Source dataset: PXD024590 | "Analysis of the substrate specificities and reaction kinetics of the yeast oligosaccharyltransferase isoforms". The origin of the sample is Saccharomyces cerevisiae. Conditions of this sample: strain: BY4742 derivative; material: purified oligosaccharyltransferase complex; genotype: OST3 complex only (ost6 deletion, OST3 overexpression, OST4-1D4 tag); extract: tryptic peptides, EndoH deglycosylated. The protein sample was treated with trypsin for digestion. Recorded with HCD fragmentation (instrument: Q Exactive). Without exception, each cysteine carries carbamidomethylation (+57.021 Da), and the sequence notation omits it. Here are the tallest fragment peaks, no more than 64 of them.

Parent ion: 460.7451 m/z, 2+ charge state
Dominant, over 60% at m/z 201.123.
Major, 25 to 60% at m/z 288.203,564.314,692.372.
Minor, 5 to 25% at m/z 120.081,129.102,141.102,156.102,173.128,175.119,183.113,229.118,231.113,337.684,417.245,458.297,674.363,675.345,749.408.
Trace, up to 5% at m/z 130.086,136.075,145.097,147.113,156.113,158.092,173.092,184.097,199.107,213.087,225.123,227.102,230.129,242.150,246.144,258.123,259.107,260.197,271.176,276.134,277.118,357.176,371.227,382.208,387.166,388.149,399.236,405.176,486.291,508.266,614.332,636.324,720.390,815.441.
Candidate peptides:
  DIQFELR	0.99
Mods: none
Molecular formula: C41H65N11O13
Monoisotopic mass: 919.4763 Da
Precursor mass error: -0.7 ppm
Cleavages seen: 5 of 6
Taxon: Saccharomyces cerevisiae
Peptide ends: one end was not made by the enzyme
What each peak is:
mz,ion
201.123,a2
692.372,y5
564.314,y4
288.203,y2
175.119,y1
675.345,y5-NH3
337.684,y5-H2O++
417.245,y3
674.363,y5-H2O
120.081,immonium F
229.118,b2
271.176,y2-NH3
399.236,y3-H2O
158.092,y1-NH3
387.166,int(QFE-H2O)
259.107,int(FE-H2O)
277.118,int(FE)
357.176,b3
405.176,int(QFE)
242.150,int(IQ)
276.134,int(QF)